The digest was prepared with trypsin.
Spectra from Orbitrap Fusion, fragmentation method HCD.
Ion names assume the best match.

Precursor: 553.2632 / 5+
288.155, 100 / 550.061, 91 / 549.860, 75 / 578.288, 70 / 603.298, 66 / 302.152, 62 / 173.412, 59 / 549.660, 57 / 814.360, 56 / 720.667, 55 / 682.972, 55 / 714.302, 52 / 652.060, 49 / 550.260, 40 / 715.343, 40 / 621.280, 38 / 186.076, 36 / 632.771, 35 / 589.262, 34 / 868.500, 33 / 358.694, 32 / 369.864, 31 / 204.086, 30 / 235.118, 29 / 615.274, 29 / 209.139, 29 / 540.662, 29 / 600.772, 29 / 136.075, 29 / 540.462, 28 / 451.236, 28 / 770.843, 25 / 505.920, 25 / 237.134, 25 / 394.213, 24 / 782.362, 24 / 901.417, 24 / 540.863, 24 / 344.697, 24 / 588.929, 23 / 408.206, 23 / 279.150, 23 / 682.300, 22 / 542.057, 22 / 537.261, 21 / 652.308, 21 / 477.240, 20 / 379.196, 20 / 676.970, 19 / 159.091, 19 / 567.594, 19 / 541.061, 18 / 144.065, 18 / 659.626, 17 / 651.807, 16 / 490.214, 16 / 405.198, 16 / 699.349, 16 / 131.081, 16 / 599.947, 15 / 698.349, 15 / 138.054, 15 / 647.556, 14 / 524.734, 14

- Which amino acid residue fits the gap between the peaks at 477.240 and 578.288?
  Spacing 101.048 -> threonine (T), residue mass 101.048.

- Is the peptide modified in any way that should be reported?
  Yes. What should be reported: oxidation on M17.

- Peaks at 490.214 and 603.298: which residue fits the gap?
  A difference of 113.084 is observed; it matches leucine or isoleucine (L/I), residue mass 113.084.

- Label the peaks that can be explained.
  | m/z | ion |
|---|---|
| 550.06 | p-NH3(5+) 13C |
| 549.86 | p-NH3(5+) |
| 578.29 | y5 |
| 603.30 | b6 |
| 302.15 | b6(2+) |
| 549.66 | p-H2O(5+) |
| 814.36 | y13(2+) |
| 720.67 | y18(3+) |
| 682.97 | y17(3+) |
| 714.30 | y11(2+) |
| 550.26 | p-NH3(5+) 13C2 |
| 715.34 | y6 |
| 621.28 | y15(3+) |
| 632.77 | y10(2+) |
| 589.26 | y14(3+) 13C |
| 358.69 | b7(2+) |
| 235.12 | int(PH) |
| 540.66 | p-CH4SO(5+) 13C |
| 600.77 | y10-CH4SO(2+) |
| 136.08 | Y immonium |
| 540.46 | p-CH4SO(5+) |
| 451.24 | b9(2+) |
| 770.84 | y12(2+) |
| 394.21 | b8(2+) |
| 782.36 | y13-CH4SO(2+) |
| 901.42 | y7 |
| 540.86 | p-CH4SO(5+) 13C2 |
| 588.93 | y14(3+) |
| 408.21 | b12(3+) |
| 682.30 | y11-CH4SO(2+) |
| 477.24 | y4 |
| 379.20 | b11(3+) |
| 159.09 | W immonium |
| 541.06 | p-CH4SO(5+) 13C3 |
| 490.21 | b5 |
| 131.08 | a2 |
| 524.73 | y8(2+) |

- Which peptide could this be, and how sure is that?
  GTHHGLLANPHSIYSEM[Oxidation]WHTQSSR (prob. 0.99)

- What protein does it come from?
  Iron-sulfur clusters transporter ABCB7, mitochondrial (ABCB7, O75027), residues 688 to 711.

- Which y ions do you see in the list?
  y4, y5, y6, y7, y8, y10, y11, y12, y13, y14, y15, y17 and y18.

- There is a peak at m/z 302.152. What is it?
  The ion at m/z 302.152 is b6(2+), corresponding to the first 6 residues (GTHHGL), charge 2+.

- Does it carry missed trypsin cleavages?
  The peptide contains none.